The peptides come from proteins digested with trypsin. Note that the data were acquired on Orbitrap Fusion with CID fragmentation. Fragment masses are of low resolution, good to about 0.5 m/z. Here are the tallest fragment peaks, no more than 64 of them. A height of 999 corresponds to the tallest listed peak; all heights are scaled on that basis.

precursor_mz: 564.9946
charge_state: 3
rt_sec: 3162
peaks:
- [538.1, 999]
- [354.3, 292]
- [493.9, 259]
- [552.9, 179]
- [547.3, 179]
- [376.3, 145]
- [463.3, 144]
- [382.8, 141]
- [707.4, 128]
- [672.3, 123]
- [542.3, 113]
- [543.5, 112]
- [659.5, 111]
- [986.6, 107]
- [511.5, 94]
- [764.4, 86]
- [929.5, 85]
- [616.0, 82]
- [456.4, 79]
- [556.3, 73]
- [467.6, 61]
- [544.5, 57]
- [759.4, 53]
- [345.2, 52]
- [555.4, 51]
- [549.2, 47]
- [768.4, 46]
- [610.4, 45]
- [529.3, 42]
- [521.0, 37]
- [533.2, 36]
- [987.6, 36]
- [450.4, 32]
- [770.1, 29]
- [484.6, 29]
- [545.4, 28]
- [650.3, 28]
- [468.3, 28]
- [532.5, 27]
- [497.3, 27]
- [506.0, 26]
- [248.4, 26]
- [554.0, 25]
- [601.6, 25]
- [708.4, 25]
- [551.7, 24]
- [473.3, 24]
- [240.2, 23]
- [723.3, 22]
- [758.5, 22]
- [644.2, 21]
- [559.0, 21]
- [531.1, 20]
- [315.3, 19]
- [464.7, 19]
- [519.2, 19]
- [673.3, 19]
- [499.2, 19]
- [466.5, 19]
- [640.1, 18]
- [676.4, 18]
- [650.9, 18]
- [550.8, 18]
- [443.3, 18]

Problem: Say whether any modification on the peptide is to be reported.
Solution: Yes, namely a TMT 6/10/11-plex tag on the N-terminus, acetylation on K6 and a TMT 6/10/11-plex tag on K11.

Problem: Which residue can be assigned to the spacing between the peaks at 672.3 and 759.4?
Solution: A gap of 87.1 fits serine (S), residue mass 87.0.

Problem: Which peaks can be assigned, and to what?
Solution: 376.3 (y1 +K[TMT6plex]) | 463.3 (y2 +S) | 610.4 (y3 +F) | 707.4 (y4 +P) | 354.3 (y4++) | 764.4 (y5 +G) | 382.8 (y5++) | 511.5 (y7++ +SK[Acetyl]) | 672.3 (b4) | 759.4 (b5 +S) | 929.5 (b6 +K[Acetyl]) | 986.6 (b7 +G) | 493.9 (b7++) | 542.3 (b8++ +P) | 616.0 (b9++ +F) | 556.3 (b3-NH3) | 659.5 (b10++ or y10-H2O++) | 673.3 (b4 13C) | 708.4 (y4 13C) | 987.6 (b7 13C)

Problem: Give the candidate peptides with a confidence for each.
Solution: [TMT6plex]-QNTVSK[Acetyl]GPFSK[TMT6plex] (99%)

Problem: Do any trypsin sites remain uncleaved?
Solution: Missed cleavages: none.